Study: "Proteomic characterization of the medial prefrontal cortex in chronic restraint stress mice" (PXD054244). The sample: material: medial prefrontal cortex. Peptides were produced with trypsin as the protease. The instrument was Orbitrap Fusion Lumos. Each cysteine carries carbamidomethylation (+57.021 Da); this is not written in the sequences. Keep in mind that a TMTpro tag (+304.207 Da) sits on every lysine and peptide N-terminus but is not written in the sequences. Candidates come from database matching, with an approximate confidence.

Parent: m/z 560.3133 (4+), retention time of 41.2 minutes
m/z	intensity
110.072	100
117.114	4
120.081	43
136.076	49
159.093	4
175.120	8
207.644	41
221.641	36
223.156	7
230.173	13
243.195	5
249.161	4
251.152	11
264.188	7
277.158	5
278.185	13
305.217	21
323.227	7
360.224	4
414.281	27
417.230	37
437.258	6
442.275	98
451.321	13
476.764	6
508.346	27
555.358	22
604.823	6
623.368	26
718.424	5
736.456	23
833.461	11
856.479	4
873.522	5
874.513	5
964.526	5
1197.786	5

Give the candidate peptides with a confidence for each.
* HLYDFTGNLHLDGK (prob. 0.99)

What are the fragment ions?
110.07 -> H immonium, 120.08 -> F immonium, 136.08 -> Y immonium, 221.64 -> b1++, 223.16 -> internal-LH-CO, 249.16 -> internal-LY-CO, 251.15 -> internal-LH, 277.16 -> internal-LY, 278.19 -> b2++, 305.22 -> intact tag, 360.22 -> y4-NH3++, 414.28 -> a1+, 417.23 -> b4++, 437.26 -> y5++, 442.28 -> b1+, 451.32 -> y1+, 508.35 -> y2+, 555.36 -> b2+, 623.37 -> y3+, 718.42 -> b3+, 736.46 -> y4+, 833.46 -> b4+, 856.48 -> y5-NH3+, 873.52 -> y5+

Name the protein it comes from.
Phospholipid-transporting ATPase IB (Atp8a2, P98200), residues 206 to 219.

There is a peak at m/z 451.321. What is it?
The annotation at m/z 451.321 is y1+, which stands for the last residue (K), charge 1+.

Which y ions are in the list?
y1, y2, y3, y4 and y5.

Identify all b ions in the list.
b1, b2, b3 and b4.